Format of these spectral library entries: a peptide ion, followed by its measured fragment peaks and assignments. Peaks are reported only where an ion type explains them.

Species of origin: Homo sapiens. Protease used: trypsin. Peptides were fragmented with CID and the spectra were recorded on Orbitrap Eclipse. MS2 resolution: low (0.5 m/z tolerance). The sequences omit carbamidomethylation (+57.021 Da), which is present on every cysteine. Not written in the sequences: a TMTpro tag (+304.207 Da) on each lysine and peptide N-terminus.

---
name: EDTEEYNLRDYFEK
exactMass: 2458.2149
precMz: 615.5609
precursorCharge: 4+
mzs: [290.84,364.42,451.47,452.46,549.39,580.52,581.47,638.17,650.29,695.17,776.76,779.55,780.60,785.47,841.34,867.32,908.58,909.57,940.91]
intensities: [6,7,57,7,4,42,16,11,14,25,25,10,4,16,14,100,16,6,45]
label: ["y2++","y3++","y1","y1 isotope","b2","y2","y2 isotope","y7++","b8++ or b3","y8++","y9++ or b10-H2O++","b4","b4 isotope","b10++","y10++","b11++","b5","b5 isotope","b12++"]
Confidence: 0.99

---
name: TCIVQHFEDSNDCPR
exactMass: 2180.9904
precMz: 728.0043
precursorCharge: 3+
mzs: [432.28,522.54,566.36,596.13,639.16,660.81,679.49,680.41,718.19,748.50,749.42,778.62,779.55,863.45,864.43,906.71,907.69,992.58,993.53,1139.66,1140.65,1276.79,1277.75]
intensities: [58,83,36,39,81,54,67,18,35,48,23,57,24,35,19,100,38,64,48,64,58,25,19]
label: ["y3 or y7++","b6++","b2","b7++","y10++","b8++","b3","b3 isotope","b9++","y6","y6 isotope","b4","b4 isotope","y7","y7 isotope","b5","b5 isotope","y8","y8 isotope","y9","y9 isotope","y10","y10 isotope"]
Confidence: 0.99